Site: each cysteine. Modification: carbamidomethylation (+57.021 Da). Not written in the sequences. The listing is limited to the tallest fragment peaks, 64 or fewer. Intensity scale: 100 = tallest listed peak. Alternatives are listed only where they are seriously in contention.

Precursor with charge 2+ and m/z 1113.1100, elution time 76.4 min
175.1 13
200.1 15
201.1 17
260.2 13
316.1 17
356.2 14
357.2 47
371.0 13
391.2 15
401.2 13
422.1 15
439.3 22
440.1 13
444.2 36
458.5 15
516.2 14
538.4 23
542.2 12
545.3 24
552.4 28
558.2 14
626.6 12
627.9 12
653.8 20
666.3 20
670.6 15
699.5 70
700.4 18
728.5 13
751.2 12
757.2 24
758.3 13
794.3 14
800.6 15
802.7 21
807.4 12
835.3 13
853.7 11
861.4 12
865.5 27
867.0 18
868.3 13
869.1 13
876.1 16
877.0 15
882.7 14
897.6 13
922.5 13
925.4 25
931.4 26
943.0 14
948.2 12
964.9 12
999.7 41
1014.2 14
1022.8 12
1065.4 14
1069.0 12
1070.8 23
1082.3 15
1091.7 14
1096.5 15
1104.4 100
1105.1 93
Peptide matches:
  QVQTITAADLDRLTPGTSPLK - 90%
Mods: none
Precursor error: -0.4 ppm
Cleavages seen: 8 of 20
Source protein: TonB-dependent receptor (N4G62_11875, A0ABU5LS01)
Precursor neutral mass: 2224.205 Da
Residues whose order the peaks leave open: Q1-V2, T4-L13, P15-G16, L20-K21
Ions assigned: a2 = 200.1; y2 = 260.2; b3 = 356.2; y3 = 357.2; b4-18 = 439.3; y4 = 444.2; a5 = 542.2; y5 = 545.3; b5-18 = 552.4; y7 = 699.5; y7+i = 700.4; y8 = 800.6; y19^2 = 999.7; parent-18^2 = 1104.4

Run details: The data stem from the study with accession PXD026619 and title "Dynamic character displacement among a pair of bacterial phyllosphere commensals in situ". The study's record names Rhizobium sp. Leaf68 and Sphingomonas sp. Leaf257. For digestion, trypsin was used. Tandem mass spectra were obtained on Orbitrap Fusion by means of HCD fragmentation. Fragments were measured at unit resolution, so match them within 0.5 m/z.